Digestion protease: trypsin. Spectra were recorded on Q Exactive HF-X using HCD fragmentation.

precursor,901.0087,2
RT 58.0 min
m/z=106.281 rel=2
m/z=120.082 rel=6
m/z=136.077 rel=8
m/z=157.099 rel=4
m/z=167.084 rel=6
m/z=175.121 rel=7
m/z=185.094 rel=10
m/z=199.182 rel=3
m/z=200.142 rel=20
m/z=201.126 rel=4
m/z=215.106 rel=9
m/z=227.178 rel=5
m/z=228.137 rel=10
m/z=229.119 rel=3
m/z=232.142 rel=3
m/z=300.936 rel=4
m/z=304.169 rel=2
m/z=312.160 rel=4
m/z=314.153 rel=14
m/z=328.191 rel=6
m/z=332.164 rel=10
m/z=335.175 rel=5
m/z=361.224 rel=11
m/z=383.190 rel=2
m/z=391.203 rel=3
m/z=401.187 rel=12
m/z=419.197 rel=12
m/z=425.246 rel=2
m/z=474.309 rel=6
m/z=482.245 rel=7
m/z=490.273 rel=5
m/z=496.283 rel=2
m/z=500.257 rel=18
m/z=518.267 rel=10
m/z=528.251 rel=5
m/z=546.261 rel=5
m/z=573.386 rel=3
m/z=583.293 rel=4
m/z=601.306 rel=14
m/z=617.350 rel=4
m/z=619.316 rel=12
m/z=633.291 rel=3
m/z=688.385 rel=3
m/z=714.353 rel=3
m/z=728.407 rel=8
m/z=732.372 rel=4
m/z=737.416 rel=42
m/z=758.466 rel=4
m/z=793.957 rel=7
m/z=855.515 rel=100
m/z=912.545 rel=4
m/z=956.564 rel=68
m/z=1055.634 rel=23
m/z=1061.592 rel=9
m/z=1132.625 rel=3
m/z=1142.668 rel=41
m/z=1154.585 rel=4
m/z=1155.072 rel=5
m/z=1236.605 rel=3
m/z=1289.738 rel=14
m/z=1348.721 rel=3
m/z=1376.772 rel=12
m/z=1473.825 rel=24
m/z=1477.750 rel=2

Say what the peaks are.
y1+ 175.121
y3+ 361.224
y4+ 474.309
y7+ 758.466
y8+ 855.515
y9+ 956.564
y10+ 1055.634
y11+ 1142.668
y12+ 1289.738
y13+ 1376.772
y14+ 1473.825
y14++ 737.416
y15++ 793.957
b2+ 215.106
b3+ 328.191
b4+ 425.246
y14-H2O++ 728.407
int(PS-CO) 157.099
int(PS-H2O) 167.084
int(PS) 185.094
int(QV-CO) 200.142
int(VT) 201.126
int(QV) 228.137
int(DI) 229.119
int(PSF-H2O) 314.153
int(PSF) 332.164
int(PSFS) 419.197
int(PSFSV) 518.267
int(PSFSVT) 619.316
F immonium 120.082

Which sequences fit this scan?
VDIPSFSVTPGQVISVR - 99%

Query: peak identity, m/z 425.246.
m/z 425.246 is due to b4+, that is, the first 4 residues (VDIP), charge 1+.

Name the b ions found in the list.
b2, b3 and b4.

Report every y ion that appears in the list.
y1, y3, y4, y7, y8, y9, y10, y11, y12, y13, y14 and y15.

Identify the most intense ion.
m/z 855.515 corresponds to y8+, i.e. the last 8 residues (PGQVISVR), charge 1+.